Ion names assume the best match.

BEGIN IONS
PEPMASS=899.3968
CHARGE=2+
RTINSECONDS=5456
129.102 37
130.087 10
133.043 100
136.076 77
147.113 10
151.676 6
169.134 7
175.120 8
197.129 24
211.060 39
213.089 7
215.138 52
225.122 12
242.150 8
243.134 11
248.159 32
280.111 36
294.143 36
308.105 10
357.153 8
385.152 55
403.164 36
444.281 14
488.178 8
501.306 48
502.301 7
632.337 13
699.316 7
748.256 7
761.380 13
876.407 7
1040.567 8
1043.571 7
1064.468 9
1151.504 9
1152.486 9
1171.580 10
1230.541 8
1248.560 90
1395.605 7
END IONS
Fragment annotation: 147.11 y1 +K | 248.16 y2 +T | 444.28 y4 +PV | 501.31 y5 +G | 632.34 y6 +M | 761.38 y7 +E | 876.41 y8 +D | 1064.47 y10 +GM | 1151.50 y11 +S | 1248.56 y12 +P | 1395.61 y13 +F | 243.13 b2 +EI | 403.16 b3 +C(+57.02) | 129.10 y1-H2O | 130.09 y1-NH3 | 1230.54 y12-H2O | 225.12 b2-H2O | 385.15 b3-H2O | 215.14 a2 | 169.13 internal PV-CO | 197.13 internal PV | 280.11 internal C(+57.02)F-CO | 308.11 internal C(+57.02)F | 488.18 internal PSGMD | 133.04 imm C(cam) | 502.30 y5 M+1
Peptide call: EIC(+57.02)FPSGMDEMGPVTK (99%)
Modified residues: carbamidomethylation on C3; Molecular formula: C76H120N18O26S3; Precursor error: +0.4 ppm; Cleavages seen: 12 of 15; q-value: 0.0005; Observed mass: 1796.779 Da; Order taken from the database: E1-I2, G7-M8, P13-V14

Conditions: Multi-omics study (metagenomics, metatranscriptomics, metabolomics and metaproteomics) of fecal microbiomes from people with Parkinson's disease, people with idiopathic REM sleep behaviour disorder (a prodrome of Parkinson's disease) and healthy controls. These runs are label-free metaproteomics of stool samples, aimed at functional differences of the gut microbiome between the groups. Enzymatic digestion was performed using trypsin. Instrument | Q Exactive HF.